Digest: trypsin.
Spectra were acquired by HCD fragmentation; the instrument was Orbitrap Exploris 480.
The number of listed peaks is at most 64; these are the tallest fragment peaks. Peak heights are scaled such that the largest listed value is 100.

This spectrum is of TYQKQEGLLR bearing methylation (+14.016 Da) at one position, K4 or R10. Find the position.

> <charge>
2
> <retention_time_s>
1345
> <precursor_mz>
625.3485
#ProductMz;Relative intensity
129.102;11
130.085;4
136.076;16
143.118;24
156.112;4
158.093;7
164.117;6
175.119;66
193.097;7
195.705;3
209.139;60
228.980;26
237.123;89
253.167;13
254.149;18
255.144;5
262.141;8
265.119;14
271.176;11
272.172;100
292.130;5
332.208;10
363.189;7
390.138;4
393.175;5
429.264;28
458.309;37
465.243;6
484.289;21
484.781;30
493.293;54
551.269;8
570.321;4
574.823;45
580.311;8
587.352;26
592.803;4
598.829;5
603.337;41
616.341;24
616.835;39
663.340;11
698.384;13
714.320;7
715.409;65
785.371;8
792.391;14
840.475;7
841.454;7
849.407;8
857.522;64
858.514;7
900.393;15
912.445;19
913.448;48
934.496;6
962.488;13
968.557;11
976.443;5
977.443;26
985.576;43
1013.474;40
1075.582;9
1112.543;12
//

For y1 at 175.119, y4 at 458.309 and y6 at 715.409, K4 gives a match and placement on R10 gives none. The modification sits at K4, so the peptide is TYQK[Methyl]QEGLLR.

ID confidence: 0.90
Ion assignments:
mz,ion
175.119,y1
458.309,y4
587.352,y5
715.409,y6
857.522,y7
429.264,y7^2
985.576,y8
493.293,y8^2
574.823,y9^2
265.119,b2
393.175,b3
663.340,b5
792.391,b6
849.407,b7
962.488,b8
1075.582,b9
158.093,y1-NH3
271.176,y2-NH3
570.321,y5-NH3
698.384,y6-NH3
968.557,y8-NH3
484.289,y8-H2O^2
484.781,y8-NH3^2
237.123,a2
934.496,a8
616.341,prec-H2O^2
616.835,prec-NH3^2
292.130,YQ internal
136.076,immonium Y